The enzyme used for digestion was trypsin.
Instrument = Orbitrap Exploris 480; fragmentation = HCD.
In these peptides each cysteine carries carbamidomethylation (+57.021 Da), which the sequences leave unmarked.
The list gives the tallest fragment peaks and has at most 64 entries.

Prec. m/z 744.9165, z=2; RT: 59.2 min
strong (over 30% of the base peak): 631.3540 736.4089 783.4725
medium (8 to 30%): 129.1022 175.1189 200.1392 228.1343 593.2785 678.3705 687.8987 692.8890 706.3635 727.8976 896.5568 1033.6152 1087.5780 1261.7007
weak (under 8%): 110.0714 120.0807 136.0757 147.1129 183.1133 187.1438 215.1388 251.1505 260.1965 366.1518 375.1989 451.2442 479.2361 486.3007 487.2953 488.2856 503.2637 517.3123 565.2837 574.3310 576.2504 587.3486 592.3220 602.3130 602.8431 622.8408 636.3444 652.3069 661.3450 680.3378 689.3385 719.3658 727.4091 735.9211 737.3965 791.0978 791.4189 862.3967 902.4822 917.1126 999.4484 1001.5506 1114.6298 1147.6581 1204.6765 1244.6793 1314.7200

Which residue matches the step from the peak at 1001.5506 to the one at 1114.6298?
They sit 113.0792 apart, and that matches leucine or isoleucine (L/I) (residue mass 113.0841).

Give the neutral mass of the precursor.
1487.818 Da, i.e. (m/z − 1.00728) × 2.

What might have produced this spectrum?
NIGGNHLPVVIAER
How sure: 0.99
Alternative assignments: none

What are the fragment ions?
110.0714,imm(H)
175.1189,y1
200.1392,a2
228.1343,b2
251.1505,internal HL
366.1518,internal GGNH
375.1989,y3
488.2856,y4
517.3123,y9(2+)
565.2837,a6
574.3310,y10(2+)
576.2504,b6-NH3
587.3486,y5
593.2785,b6
602.8431,y11(2+)
622.8408,y12-NH3(2+)
631.3540,y12(2+)
678.3705,a7
687.8987,y13(2+)
689.3385,b7-NH3
706.3635,b7
736.4089,parent-NH3(2+)
783.4725,y7
896.5568,y8
902.4822,b9
1001.5506,b10
1033.6152,y9
1114.6298,b11
1147.6581,y10
1204.6765,y11
1244.6793,y12-NH3
1261.7007,y12
1314.7200,b13